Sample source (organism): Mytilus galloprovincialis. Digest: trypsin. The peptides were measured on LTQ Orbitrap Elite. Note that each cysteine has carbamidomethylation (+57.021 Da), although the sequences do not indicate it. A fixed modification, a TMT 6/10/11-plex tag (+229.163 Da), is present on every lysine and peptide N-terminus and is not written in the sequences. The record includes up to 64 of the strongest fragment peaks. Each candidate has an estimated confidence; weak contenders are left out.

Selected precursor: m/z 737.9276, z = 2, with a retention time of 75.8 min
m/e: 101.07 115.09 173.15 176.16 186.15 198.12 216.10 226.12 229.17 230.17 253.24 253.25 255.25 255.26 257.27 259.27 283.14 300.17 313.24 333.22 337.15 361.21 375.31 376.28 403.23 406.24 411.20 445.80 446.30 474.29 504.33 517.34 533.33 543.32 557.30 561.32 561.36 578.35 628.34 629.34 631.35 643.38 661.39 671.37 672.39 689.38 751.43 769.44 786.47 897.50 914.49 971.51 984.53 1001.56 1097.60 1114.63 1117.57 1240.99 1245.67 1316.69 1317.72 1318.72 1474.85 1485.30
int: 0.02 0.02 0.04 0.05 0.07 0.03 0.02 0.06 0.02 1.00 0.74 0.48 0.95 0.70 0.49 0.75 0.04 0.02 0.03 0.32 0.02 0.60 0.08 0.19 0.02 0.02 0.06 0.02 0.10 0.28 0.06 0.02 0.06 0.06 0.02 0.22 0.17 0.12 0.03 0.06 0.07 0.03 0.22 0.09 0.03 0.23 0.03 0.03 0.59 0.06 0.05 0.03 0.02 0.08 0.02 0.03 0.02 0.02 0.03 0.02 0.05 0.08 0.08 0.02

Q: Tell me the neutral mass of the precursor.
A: First m/z − 1.00728, then × 2: 1473.841 Da.

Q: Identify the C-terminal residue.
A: K, lysine.

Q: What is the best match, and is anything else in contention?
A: MISQPQGQK
Certainty: very strong, 99%

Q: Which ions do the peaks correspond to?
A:
whole tag	230.17
b1	361.21
y5	786.47
a1	333.22
b2	474.29
b4	689.38
b3	561.32
a4	661.39
y1	376.28
y3	561.36
a2	446.30
b4-H2O	671.37
y7	1001.56
prec	1474.85
b3-H2O	543.32
y2	504.33
y6-NH3	897.50
internal-QPQG	411.20
a3	533.33
b6	914.49
internal-PQG	283.14
y4-NH3	672.39
b7	971.51
y5-NH3	769.44
y8	1114.63
y7-NH3	984.53
imm(Q)	101.07
y8-NH3	1097.60

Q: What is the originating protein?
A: Leucine-rich PPR motif-containing protein, mitochondrial (MGAL_10B060224, A0A8B6CJW3), residues 251 to 259.

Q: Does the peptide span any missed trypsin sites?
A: No missed cleavages.